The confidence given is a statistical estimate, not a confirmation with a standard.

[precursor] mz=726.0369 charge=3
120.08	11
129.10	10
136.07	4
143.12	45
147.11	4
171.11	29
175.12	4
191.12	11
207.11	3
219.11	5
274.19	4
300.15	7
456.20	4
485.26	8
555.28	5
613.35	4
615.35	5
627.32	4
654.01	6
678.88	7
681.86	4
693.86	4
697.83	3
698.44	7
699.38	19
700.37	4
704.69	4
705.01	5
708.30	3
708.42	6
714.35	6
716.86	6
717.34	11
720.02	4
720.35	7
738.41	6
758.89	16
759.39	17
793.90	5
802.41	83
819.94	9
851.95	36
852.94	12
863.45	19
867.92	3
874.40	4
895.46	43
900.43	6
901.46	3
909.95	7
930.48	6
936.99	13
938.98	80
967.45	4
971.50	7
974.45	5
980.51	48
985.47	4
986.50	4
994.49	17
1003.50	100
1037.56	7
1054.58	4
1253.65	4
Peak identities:
  175.12 y1 +R
  274.19 y2 +V
  678.88 y11²⁺
  758.89 y12²⁺ +C(+57.02)
  802.41 y13²⁺ +S
  851.95 y14²⁺ +V
  895.46 y15²⁺ +S
  938.98 y16²⁺ +S
  1003.50 y17²⁺ +E
  171.11 b2 +AV
  300.15 b3 +E
  793.90 y13-NH3²⁺
  994.49 y17-H2O²⁺
  456.20 b5-H2O
  555.28 b6-H2O
  143.12 a2
  720.35 precursor-NH3³⁺
  759.39 y12²⁺ 13C
Possible sequences:
1. AVESSVSC(+57.02)QINAC(+57.02)VIQRVR, probability 0.99
PTMs: carbamidomethylation on C8 and carbamidomethylation on C13 | Molecular formula: C88H154N30O30S2 | Calculated monoisotopic mass: 2175.0889 Da | Error: +0.0 ppm | Neutral mass: 2175.089 Da | Order not fixed by the main ion series: A1-V2, Q9-R17

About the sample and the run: Which fragmentation method? HCD. Material: synthetic peptides.